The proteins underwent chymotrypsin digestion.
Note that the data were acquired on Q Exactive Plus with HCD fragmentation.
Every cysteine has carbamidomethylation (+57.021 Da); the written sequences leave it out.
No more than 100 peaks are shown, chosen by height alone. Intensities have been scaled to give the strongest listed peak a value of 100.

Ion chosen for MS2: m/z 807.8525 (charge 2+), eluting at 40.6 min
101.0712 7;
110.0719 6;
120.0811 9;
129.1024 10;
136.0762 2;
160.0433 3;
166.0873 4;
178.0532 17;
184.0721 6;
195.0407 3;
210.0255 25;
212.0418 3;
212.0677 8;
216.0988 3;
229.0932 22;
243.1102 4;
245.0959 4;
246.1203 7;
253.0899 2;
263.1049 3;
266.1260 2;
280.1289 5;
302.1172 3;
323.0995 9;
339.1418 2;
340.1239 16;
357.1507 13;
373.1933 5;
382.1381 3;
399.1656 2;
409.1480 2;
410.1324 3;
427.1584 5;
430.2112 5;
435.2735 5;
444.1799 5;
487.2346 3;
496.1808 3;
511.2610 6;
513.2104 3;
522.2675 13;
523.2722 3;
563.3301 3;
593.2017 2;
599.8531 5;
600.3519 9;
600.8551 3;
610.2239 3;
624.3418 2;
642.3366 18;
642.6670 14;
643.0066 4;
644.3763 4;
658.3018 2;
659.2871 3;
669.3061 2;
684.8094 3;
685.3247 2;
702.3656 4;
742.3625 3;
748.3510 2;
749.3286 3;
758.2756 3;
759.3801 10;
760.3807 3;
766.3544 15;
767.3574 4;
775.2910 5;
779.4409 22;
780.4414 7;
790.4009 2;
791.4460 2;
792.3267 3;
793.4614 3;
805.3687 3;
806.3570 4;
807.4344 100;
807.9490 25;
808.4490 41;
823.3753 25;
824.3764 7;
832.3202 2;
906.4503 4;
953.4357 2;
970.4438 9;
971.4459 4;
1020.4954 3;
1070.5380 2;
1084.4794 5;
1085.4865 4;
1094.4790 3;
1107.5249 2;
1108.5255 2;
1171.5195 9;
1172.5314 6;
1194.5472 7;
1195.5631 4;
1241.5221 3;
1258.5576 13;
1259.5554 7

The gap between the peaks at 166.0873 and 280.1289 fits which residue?
Here the gap is 114.0416, a match for asparagine (N) with its residue mass of 114.0429.

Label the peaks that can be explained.
166.09 → y1
280.13 → y2
522.27 → y5
669.31 → y6
766.35 → y7
823.38 → y8
970.44 → y9
1084.48 → y10
1171.52 → y11
1258.56 → y12
229.09 → b2
357.15 → b3
444.18 → b4
792.33 → b7
263.10 → y2-NH3
749.33 → y7-NH3
759.38 → y8-CH4SO
906.45 → y9-CH4SO
1020.50 → y10-CH4SO
1107.52 → y11-CH4SO
1194.55 → y12-CH4SO
1241.52 → y12-NH3
684.81 → y13-H2O++
212.07 → b2-NH3
339.14 → b3-H2O
340.12 → b3-NH3
427.16 → b4-NH3
513.21 → b5-H2O
832.32 → b8-NH3
659.29 → b13-H2O++
216.10 → int(QS)
243.11 → int(NQ)
245.10 → int(PM[Oxidation])
302.12 → int(GPM[Oxidation])
373.19 → int(PM[Oxidation]K)
430.21 → int(GPM[Oxidation]K)
487.23 → int(PM[Oxidation]KGG)
101.07 → imm Q
120.08 → imm F
523.27 → y5 isotope
760.38 → y8-CH4SO isotope
767.36 → y7 isotope
824.38 → y8 isotope
971.45 → y9 isotope
1085.49 → y10 isotope
1108.53 → y11-CH4SO isotope
1172.53 → y11 isotope
1259.56 → y12 isotope

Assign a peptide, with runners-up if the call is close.
1. NNQSSNFGPM[Oxidation]KGGNF: secure